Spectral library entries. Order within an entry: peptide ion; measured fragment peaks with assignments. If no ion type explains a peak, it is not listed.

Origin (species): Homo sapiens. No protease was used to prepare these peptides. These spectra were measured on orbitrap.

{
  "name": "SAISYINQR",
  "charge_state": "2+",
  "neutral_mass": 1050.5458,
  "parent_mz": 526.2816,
  "mz": [86.097,131.082,136.076,159.077,173.129,175.119,201.123,223.108,251.103,272.162,286.152,303.178,341.183,359.192,400.194,417.221,530.305,693.369,762.391,763.380,780.401,893.483],
  "relInt": [64,12,4,14,3,4,15,2,2,6,1,2,3,2,3,12,22,31,2,3,100,16],
  "label": ["L/I immonium","a(2)","Y immonium","b(2)","int. IS-28","y(1)","int. IS","int. SY-28","int. SY","b(3)","y(2)-17","y(2)","b(4)-18","b(4)","y(3)-17","y(3)","y(4)","y(5)","y(6)-18","y(6)-17","y(6)","y(7)"]
}
Confidence: 99%

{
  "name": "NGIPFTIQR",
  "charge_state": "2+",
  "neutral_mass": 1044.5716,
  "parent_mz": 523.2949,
  "mz": [86.097,120.081,144.077,172.072,175.120,217.134,245.129,257.162,267.146,268.129,285.156,346.177,517.311,664.378,744.408,761.431],
  "relInt": [22,1,3,23,3,2,2,2,2,5,24,2,6,5,4,100],
  "label": ["L/I immonium","F immonium","a(2)","b(2)","y(1)","int. PF-28","int. PF","a(3)","b(3)-18","b(3)-17","b(3)","int. PFT","y(4)","y(5)","y(6)-17","y(6)"]
}
Confidence: 99%

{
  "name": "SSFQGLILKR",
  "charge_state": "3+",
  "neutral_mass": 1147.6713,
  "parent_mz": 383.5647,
  "mz": [86.097,101.071,120.081,147.077,175.072,175.119,207.112,235.110,265.193,276.135,284.196,303.214,321.737,333.157,414.277,416.299,487.815,529.381,531.325,642.463,682.460,699.488,810.520,827.545],
  "relInt": [40,11,78,33,14,20,19,3,4,11,2,10,2,3,9,28,12,26,4,11,2,100,69,12],
  "label": ["L/I immonium","Q immonium","F immonium","a(2)","b(2)","y(1)","int. SF-28","int. SF","y(4)^2+","int. FQ","int. GLI","y(2)","y(5)^2+","int. FQG","y(7)^2+","y(3)","y(8)^2+","y(4)","y(9)^2+","y(5)","y(6)-17","y(6)","y(7)-17","y(7)"]
}
Confidence: 99%

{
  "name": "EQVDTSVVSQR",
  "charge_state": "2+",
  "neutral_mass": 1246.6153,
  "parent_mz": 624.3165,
  "mz": [102.055,175.120,187.109,189.088,215.103,217.082,230.115,240.098,241.079,258.108,286.149,303.177,316.151,339.167,357.176,373.184,390.210,454.193,472.256,489.279,555.241,588.349,675.379,776.427,873.443,891.455,972.511,990.522,1100.572],
  "relInt": [10,11,1,1,3,5,1,52,5,33,2,3,4,10,2,5,31,4,1,36,8,21,41,51,10,100,6,77,4],
  "label": ["a(1)","y(1)","int. SV","int. TS","int. VD","int. DT","a(2)","b(2)-18","b(2)-17","b(2)","y(2)-17","y(2)","int. VDT","b(3)-18","b(3)","y(3)-17","y(3)","b(4)-18","y(4)-17","y(4)","b(5)-18","y(5)","y(6)","y(7)","y(8)-18","y(8)","y(9)-18","y(9)","y(10)-18"]
}
Confidence: 99%

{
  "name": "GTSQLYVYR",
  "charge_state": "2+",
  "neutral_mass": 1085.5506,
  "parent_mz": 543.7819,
  "mz": [84.044,86.097,101.072,131.082,136.076,141.066,159.077,175.119,198.087,216.098,228.098,311.170,321.159,329.181,338.183,356.156,437.252,455.743,469.241,600.315,713.399,824.429,841.459,911.465,928.492],
  "relInt": [4,17,5,16,5,5,17,17,3,22,9,2,5,2,16,3,23,2,2,100,76,15,21,2,32],
  "label": ["Q-17 immonium","L/I immonium","Q immonium","a(2)","Y immonium","b(2)-18","b(2)","y(1)","int. SQ-18","int. SQ","b(3)-18","int. SQL-18","y(2)-17","int. SQL","y(2)","b(4)-18","y(3)","y(7)-18^2+","b(5)-18","y(4)","y(5)","y(6)-17","y(6)","y(7)-17","y(7)"]
}
Confidence: 99%